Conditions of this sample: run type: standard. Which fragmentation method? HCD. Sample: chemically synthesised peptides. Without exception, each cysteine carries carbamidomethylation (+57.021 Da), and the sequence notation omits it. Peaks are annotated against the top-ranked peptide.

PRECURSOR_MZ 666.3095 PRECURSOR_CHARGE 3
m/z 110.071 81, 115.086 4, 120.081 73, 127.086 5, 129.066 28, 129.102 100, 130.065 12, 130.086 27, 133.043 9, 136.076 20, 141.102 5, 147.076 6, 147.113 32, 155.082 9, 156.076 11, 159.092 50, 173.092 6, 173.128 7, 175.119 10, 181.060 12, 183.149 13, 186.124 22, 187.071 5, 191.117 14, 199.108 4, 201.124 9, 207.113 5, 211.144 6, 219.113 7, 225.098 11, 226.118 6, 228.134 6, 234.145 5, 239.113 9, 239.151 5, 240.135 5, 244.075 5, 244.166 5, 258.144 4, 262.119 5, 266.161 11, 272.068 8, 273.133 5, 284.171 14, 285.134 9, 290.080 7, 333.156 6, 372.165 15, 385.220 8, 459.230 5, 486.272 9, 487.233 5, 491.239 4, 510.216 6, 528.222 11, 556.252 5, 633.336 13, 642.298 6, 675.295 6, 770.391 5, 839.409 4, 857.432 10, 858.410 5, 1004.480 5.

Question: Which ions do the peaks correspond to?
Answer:
147.113: y1 +K
284.171: y2 +H
385.220: y3 +T
486.272: y4 +T
633.336: y5 +F
770.391: y6 +H
857.432: y7 +S
1004.480: y8 +F
290.080: b2 +EC
129.102: y1-18
130.086: y1-17
266.161: y2-18
839.409: y7-18
272.068: b2-18
528.222: b5-18
675.295: b6-18
186.124: int. GK
191.117: int. AF-28
219.113: int. AF
225.098: int. SH
239.113: int. TH
262.119: int. FN
285.134: int. HF
333.156: int. AFN
372.165: int. FSH
487.233: int. HFTT
110.071: immonium H
120.081: immonium F
133.043: immonium C(cam)
159.092: immonium W

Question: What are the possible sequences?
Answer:
- ECGKAFNWFSHFTTHK	0.99